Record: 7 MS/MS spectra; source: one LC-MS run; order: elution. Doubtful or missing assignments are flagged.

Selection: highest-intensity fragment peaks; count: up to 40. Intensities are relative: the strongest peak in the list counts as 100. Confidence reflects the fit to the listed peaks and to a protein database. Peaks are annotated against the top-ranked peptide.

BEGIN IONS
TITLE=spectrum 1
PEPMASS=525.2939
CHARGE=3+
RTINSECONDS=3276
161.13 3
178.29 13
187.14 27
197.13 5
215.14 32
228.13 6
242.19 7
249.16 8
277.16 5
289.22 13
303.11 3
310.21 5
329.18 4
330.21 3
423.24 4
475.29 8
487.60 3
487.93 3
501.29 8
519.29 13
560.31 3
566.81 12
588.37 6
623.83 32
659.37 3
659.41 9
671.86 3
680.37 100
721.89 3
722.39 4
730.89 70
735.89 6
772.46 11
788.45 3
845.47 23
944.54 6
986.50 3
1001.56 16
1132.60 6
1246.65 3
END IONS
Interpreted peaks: 289.22: y2, 475.29: y4, 588.37: y5, 659.41: y6, 330.21: y6^2, 788.45: y7, 845.47: y8, 423.24: y8^2, 944.54: y9, 1001.56: y10, 501.29: y10^2, 1132.60: y11, 566.81: y11^2, 1246.65: y12, 623.83: y12^2, 680.37: y13^2, 730.89: y14^2, 487.60: y14^3, 215.14: b2, 986.50: b10, 671.86: y13-NH3^2, 721.89: y14-H2O^2, 722.39: y14-NH3^2, 197.13: b2-H2O, 310.21: b3-H2O, 187.14: a2, 519.29: prec-H2O^3, 228.13: internal-LN, 303.11: internal-NMG, 329.18: internal-TLN, 487.93: y14^3 isotope
Peptide: ITLNMGVGEAIADK[+14.0157]K (low, 60%) / ITLNMGVGEAIADKK[+14.0157] (very low, 25%)

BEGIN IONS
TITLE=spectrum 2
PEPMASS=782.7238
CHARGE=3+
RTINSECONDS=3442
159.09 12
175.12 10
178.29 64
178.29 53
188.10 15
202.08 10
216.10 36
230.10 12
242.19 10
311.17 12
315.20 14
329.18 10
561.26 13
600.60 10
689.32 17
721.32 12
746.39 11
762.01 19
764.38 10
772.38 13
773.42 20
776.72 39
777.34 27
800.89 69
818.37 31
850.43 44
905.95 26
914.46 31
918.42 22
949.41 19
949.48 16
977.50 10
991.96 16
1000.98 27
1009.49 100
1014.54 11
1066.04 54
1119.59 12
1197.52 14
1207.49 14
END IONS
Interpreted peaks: 175.12: y1, 949.48: y8, 1119.59: y10, 772.38: y14^2, 800.89: y15^2, 850.43: y16^2, 914.46: y17^2, 1009.49: y18^2, 1066.04: y19^2, 216.10: b2, 329.18: b3, 746.39: b6, 905.95: y17-NH3^2, 977.50: y18-CH4SO^2, 1000.98: y18-NH3^2, 311.17: b3-H2O, 188.10: a2, 776.72: prec-H2O^3, 159.09: W immonium
Peptide: NTLW[+3.9949]QVGTDHAGIATQM[+15.9949]VVER (low, 40%)

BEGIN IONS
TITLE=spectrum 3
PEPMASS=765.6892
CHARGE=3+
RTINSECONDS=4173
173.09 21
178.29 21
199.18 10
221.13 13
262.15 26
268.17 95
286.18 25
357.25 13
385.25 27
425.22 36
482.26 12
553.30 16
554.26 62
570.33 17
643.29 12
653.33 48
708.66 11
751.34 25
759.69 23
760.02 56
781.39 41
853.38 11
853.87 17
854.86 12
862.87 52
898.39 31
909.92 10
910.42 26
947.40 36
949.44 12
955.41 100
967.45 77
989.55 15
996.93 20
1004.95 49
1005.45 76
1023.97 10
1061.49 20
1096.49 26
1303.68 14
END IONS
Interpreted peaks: no assignments
Peptide: unknown

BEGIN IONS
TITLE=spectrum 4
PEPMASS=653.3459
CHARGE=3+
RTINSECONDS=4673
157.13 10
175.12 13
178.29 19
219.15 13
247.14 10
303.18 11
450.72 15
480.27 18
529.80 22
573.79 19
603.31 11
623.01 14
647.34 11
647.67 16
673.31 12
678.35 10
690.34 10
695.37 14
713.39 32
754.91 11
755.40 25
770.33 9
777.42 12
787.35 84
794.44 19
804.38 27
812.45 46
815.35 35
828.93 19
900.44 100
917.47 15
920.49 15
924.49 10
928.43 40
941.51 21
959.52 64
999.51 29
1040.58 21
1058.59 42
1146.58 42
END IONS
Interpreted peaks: no assignments
Peptide: no peptide assigned

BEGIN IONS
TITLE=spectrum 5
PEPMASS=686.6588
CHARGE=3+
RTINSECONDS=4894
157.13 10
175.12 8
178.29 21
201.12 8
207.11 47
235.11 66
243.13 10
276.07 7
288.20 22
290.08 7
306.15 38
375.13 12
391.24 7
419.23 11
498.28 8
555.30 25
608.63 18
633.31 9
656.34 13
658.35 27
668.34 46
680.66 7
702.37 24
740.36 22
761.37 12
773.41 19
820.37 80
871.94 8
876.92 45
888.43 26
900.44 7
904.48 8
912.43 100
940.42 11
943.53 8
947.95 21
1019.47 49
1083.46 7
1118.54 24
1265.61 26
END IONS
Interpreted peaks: 498.28: y4, 555.30: y5, 702.37: y6, 773.41: y7, 888.43: y8, 1019.47: y9, 1118.54: y10, 1265.61: y11, 633.31: y11^2, 740.36: y13^2, 820.37: y14^2, 876.92: y15^2, 912.43: y16^2, 608.63: y16^3, 947.95: y17^2, 235.11: b2, 306.15: b3, 419.23: b4, 940.42: b8, 207.11: a2, 391.24: a4, 680.66: prec-H2O^3, 276.07: internal-C[+57.0215]D, 375.13: internal-C[+57.0215]DV
Peptide: YAALC[+57.0215]DVFVMDAFGTAHR[+14.0157] (low, 50%)

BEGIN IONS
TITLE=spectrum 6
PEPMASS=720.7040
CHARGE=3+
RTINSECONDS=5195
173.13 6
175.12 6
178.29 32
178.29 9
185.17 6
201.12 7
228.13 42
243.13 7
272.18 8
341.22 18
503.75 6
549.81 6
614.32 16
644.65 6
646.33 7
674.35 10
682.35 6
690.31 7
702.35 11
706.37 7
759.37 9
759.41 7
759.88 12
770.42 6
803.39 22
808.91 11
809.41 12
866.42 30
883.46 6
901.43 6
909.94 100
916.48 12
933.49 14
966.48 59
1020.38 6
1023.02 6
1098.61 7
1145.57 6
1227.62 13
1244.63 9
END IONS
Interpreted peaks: 674.35: y8, 803.39: y9, 916.48: y10, 1227.62: y13, 614.32: y13^2, 770.42: b7, 933.49: b8, 1145.57: b10, 1244.63: b11, 272.18: a2
Peptide: WLAQGTIYPDVIESAASAT[-18.0106]GK (very low, 15%) / WLAQGTIYPDVIESAAS[-18.0106]ATGK (very low, 10%) / WLAQGTIYPDVIES[-18.0106]AASATGK (very low, 10%)

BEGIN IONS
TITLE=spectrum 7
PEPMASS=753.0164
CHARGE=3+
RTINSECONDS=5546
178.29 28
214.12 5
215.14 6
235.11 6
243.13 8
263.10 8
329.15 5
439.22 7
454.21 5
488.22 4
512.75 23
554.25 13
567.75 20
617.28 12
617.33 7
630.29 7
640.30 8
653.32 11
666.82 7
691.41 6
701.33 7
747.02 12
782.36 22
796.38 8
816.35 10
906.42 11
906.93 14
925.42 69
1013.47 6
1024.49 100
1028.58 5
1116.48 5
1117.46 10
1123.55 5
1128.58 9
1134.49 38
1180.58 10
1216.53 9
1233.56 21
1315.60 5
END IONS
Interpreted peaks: 439.22: y3, 554.25: y4, 653.32: y5, 782.36: y6, 925.42: y7, 1024.49: y8, 512.75: y8^2, 1123.55: y9, 1180.58: y10, 214.12: b2, 329.15: b3, 630.29: b6, 701.33: b7, 816.35: b8, 1134.49: b11, 1233.56: b12, 454.21: y7-H2O^2, 1013.47: y18-H2O^2, 1116.48: b11-H2O, 1117.46: b11-NH3, 1216.53: b12-NH3, 1315.60: b13-NH3, 747.02: prec-H2O^3, 215.14: internal-VE[+14.0157]-CO, 235.11: internal-DF-CO, 243.13: internal-VE[+14.0157], 263.10: internal-DF
Peptide: VNDGPFADFNGVVE[+14.0157]EVDYEK (low, 60%) / VNDGPFADFNGVVEE[+14.0157]VDYEK (very low, 25%)

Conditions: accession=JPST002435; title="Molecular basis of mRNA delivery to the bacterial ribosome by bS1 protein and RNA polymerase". The sample originates from Escherichia coli. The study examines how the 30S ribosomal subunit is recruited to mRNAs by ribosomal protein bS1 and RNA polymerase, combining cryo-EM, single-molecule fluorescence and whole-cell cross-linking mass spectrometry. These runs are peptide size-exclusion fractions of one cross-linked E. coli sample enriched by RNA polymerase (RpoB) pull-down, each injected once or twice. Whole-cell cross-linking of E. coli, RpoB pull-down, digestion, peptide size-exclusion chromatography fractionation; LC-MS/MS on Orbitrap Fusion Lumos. Experimental condition: fraction: peptide SEC fraction 9. The digestion used trypsin. The measurements used Orbitrap Fusion Lumos as the mass spectrometer and HCD for fragmentation.